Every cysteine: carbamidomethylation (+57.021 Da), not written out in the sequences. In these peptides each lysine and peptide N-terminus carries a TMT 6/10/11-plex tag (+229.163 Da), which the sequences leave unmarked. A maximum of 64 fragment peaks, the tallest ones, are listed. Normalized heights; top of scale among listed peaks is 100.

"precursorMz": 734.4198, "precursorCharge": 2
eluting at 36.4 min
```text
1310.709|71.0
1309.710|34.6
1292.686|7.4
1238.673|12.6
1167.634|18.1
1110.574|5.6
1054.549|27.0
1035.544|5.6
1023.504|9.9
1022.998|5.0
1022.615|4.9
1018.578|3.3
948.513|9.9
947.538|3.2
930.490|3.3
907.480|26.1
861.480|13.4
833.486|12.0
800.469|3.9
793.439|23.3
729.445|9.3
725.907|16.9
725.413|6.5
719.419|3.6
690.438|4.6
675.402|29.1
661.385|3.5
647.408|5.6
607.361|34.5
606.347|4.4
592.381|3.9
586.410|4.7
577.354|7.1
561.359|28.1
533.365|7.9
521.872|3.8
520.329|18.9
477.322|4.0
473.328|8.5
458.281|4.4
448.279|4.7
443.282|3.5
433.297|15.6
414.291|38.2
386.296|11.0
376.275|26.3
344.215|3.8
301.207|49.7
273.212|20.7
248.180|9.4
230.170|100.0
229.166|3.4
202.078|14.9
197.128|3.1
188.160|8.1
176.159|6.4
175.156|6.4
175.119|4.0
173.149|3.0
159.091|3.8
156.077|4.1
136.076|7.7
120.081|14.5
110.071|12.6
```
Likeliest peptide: ALFNWSSGK
P(correct): 50%
Next best: AIFNWSSGK (50%)
The I/L forms fit the peaks equally well.
Peak annotations (top candidate): 376.275 (y1 +K), 433.297 (y2 +G), 520.329 (y3 +S), 607.361 (y4 +S), 793.439 (y5 +W), 907.480 (y6 +N), 1054.549 (y7 +F), 1167.634 (y8 +L), 301.207 (b1 +A), 414.291 (b2 +L), 561.359 (b3 +F), 675.402 (b4 +N), 861.480 (b5 +W), 948.513 (b6 +S), 1035.544 (b7 +S), 273.212 (a1), 386.296 (a2), 533.365 (a3), 647.408 (a4), 833.486 (a5), 725.413 (precursor-H2O++), 725.907 (precursor-NH3++), 120.081 (immonium F), 159.091 (immonium W), 230.170 (cleaved tag)

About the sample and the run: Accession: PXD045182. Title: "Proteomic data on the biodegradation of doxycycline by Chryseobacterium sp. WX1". The material is from Chryseobacterium sp. P567. A doxycycline-degrading bacterium, Chryseobacterium sp. WX1, was studied to understand the molecular basis of doxycycline degradation. Cells were grown in triplicate in degradation medium with or without doxycycline (50 mg/L) for 24 h, and proteomes were compared by TMT-labelled quantitative proteomics, with the pooled TMT sample fractionated into 14 runs. Conditions of this sample: strain: WX1; material: cells; time: 24 h; medium: doxycycline degradation medium. Digested with trypsin. Acquired on Orbitrap Exploris 480 with HCD.